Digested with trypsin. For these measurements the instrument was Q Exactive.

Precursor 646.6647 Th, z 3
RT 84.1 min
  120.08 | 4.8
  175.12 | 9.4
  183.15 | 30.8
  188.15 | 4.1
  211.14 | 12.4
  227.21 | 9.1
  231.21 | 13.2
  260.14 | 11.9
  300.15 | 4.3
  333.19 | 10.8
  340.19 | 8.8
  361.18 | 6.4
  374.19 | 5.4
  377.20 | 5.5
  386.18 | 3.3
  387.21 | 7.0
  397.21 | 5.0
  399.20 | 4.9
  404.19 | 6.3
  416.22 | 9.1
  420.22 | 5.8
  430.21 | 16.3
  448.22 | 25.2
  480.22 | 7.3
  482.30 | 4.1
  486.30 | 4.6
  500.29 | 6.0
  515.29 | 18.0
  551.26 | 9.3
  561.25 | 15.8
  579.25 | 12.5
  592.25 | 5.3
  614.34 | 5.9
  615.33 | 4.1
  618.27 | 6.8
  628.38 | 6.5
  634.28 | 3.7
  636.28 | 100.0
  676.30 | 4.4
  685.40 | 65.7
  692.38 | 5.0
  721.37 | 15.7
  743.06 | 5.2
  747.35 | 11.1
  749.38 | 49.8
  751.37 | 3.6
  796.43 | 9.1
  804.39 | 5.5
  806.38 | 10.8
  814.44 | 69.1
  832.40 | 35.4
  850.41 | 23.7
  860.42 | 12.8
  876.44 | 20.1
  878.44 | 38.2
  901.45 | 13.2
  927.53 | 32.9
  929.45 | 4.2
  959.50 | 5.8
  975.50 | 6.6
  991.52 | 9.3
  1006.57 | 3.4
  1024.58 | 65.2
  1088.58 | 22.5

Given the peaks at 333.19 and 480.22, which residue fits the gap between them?
The difference is 147.03, which corresponds to methionine (M) with oxidation, residue mass 147.04.

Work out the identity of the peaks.
175.12 is y1 +R | 333.19 is y3 +GT | 480.22 is y4 +M[+15.9949] | 692.38 is y6 +LV | 878.44 is y8 +EG | 991.52 is y9 +L | 1088.58 is y10 +P | 260.14 is b1 +[+144.1021]-D | 361.18 is b2 +T | 448.22 is b3 +S | 579.25 is b4 +M | 636.28 is b5 +G | 850.41 is b7 +LT | 416.22 is y4-CH4SO | 515.29 is y5-CH4SO | 628.38 is y6-CH4SO | 685.40 is y7-CH4SO | 814.44 is y8-CH4SO | 860.42 is y8-H2O | 927.53 is y9-CH4SO | 1024.58 is y10-CH4SO | 430.21 is b3-H2O | 561.25 is b4-H2O | 618.27 is b5-H2O | 832.40 is b7-H2O | 929.45 is b8-H2O | 420.22 is a3 | 551.26 is a4 | 300.15 is int. LEG | 340.19 is int. PLE | 397.21 is int. PLEG

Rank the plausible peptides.
[+144.1021]-DTSMGLTPLEGLVM[+15.9949]GTR
Confidence in the match: 0.99
Competing matches: none close
Probably co-isolated: [+144.1021]-AGNLNFDVVIASPDAMR (3+, m/z 645.33): 377.20 is y3 | 387.21 is b3 | 500.29 is b4 | 614.34 is b5 | 676.30 is y6 | 747.35 is y7 | 876.44 is b7 | 959.50 is y9 | 975.50 is b8